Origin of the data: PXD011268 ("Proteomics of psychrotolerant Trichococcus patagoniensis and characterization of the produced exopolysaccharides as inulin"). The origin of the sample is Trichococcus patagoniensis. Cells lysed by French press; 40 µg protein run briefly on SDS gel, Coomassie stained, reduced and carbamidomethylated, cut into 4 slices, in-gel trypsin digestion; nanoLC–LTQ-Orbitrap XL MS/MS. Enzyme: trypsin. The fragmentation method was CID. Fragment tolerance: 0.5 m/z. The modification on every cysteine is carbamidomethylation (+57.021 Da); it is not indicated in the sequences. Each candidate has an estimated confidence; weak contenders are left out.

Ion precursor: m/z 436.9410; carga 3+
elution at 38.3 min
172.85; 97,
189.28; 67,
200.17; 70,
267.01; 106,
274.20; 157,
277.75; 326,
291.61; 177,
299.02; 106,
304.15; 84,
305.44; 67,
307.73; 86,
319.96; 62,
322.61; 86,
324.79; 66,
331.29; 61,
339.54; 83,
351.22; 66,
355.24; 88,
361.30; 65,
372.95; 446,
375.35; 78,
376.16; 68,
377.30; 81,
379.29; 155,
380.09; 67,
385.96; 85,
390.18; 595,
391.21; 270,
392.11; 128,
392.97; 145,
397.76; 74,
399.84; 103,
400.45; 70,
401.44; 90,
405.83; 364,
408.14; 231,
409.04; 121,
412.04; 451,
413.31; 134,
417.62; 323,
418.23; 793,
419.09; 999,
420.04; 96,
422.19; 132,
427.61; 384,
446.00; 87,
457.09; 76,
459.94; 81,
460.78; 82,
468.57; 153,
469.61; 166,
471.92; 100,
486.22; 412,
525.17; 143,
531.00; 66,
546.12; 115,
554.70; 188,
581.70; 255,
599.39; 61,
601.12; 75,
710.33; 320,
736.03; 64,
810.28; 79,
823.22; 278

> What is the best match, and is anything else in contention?
SLGIQPNILVVR
Assignment confidence: confident

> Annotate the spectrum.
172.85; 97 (n/a),
189.28; 67 (n/a),
200.17; 70 (n/a),
267.01; 106 (n/a),
274.20; 157 (y2),
277.75; 326 (n/a),
291.61; 177 (n/a),
299.02; 106 (n/a),
304.15; 84 (n/a),
305.44; 67 (n/a),
307.73; 86 (n/a),
319.96; 62 (n/a),
322.61; 86 (n/a),
324.79; 66 (n/a),
331.29; 61 (n/a),
339.54; 83 (n/a),
351.22; 66 (n/a),
355.24; 88 (n/a),
361.30; 65 (n/a),
372.95; 446 (y3),
375.35; 78 (n/a),
376.16; 68 (n/a),
377.30; 81 (n/a),
379.29; 155 (n/a),
380.09; 67 (n/a),
385.96; 85 (n/a),
390.18; 595 (n/a),
391.21; 270 (n/a),
392.11; 128 (n/a),
392.97; 145 (n/a),
397.76; 74 (n/a),
399.84; 103 (n/a),
400.45; 70 (n/a),
401.44; 90 (n/a),
405.83; 364 (y7²⁺),
408.14; 231 (n/a),
409.04; 121 (n/a),
412.04; 451 (b8²⁺),
413.31; 134 (n/a),
417.62; 323 (n/a),
418.23; 793 (n/a),
419.09; 999 (n/a),
420.04; 96 (n/a),
422.19; 132 (n/a),
427.61; 384 (n/a),
446.00; 87 (n/a),
457.09; 76 (n/a),
459.94; 81 (n/a),
460.78; 82 (n/a),
468.57; 153 (n/a),
469.61; 166 (y8²⁺),
471.92; 100 (n/a),
486.22; 412 (y4),
525.17; 143 (n/a),
531.00; 66 (n/a),
546.12; 115 (n/a),
554.70; 188 (y10²⁺),
581.70; 255 (n/a),
599.39; 61 (y5),
601.12; 75 (n/a),
710.33; 320 (b7),
736.03; 64 (n/a),
810.28; 79 (y7),
823.22; 278 (b8)

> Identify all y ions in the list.
y2, y3, y4, y5, y7, y8 and y10.

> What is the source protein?
CTP synthase (pyrG, A0A2T5IF39), residues 201 to 212.

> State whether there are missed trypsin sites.
Zero.

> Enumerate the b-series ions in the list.
b7 and b8.